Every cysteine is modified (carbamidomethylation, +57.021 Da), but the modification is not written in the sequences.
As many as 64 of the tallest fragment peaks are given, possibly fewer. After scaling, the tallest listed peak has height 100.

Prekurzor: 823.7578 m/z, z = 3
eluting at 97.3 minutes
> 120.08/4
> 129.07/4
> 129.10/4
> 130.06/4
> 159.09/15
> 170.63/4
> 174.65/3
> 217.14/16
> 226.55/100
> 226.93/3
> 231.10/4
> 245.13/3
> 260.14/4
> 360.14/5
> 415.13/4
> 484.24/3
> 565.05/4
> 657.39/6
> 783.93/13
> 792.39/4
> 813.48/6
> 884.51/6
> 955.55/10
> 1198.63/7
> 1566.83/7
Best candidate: MIWTEELPASLDQAAGVVVFHR (90%)
PTMs: none | Precursor error: -0.3 ppm | Matched intensity: 40% | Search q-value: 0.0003 | Protein match: Eukaryotic translation initiation factor 3 subunit C (NIP1, S8FND6) | Residues: 735-756 | Measured neutral mass: 2468.252 Da
Peak annotations: 217.14 is a2, 159.09 is immonium W, 783.93 is y15++, 955.55 is y9, 1198.63 is y11, 1566.83 is y15, 884.51 is y8, 657.39 is y5, 813.48 is y7, 360.14 is int(TEE), 120.08 is immonium F, 245.13 is b2

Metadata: Biological source: Fomitopsis pinicola. Enzyme: trypsin. Instrument used: Orbitrap Exploris 480.